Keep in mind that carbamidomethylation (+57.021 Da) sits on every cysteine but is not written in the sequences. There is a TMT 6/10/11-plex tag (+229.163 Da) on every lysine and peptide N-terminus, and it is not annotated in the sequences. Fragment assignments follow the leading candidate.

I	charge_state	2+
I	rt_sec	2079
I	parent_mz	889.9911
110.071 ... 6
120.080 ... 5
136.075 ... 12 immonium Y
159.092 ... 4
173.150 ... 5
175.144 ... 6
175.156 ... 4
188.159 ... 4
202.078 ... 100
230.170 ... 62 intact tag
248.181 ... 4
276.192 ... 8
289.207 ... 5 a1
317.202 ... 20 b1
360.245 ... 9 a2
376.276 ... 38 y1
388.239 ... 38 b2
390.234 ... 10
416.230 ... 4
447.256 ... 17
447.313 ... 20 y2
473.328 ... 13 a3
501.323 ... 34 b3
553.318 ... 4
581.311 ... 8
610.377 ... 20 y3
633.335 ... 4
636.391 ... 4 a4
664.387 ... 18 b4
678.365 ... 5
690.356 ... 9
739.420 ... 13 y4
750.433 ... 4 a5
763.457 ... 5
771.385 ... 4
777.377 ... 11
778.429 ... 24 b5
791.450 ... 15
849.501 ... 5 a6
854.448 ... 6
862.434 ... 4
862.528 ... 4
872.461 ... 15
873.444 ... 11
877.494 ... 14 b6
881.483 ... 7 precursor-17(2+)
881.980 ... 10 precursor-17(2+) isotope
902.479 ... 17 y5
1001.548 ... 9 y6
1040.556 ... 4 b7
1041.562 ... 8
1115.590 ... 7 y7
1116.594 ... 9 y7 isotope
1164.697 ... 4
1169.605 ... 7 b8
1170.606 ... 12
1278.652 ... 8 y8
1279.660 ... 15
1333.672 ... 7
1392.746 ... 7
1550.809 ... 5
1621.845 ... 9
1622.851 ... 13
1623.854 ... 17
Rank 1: SAIYNVYEYAK [0.99]
PTMs: only the fixed ones
Monoisotopic mass: 1777.9656 Da
Precursor error: +1.1 ppm
Intensity explained: 53%
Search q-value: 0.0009
Observed mass: 1777.968 Da

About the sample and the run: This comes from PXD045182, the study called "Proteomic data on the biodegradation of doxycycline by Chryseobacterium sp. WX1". Species of origin: Chryseobacterium sp. P567. Recorded for this sample: strain: WX1; material: cells; time: 24 h; medium: doxycycline degradation medium. The protein sample was treated with trypsin for digestion. The instrument in this experiment was Orbitrap Exploris 480; ions were fragmented by HCD.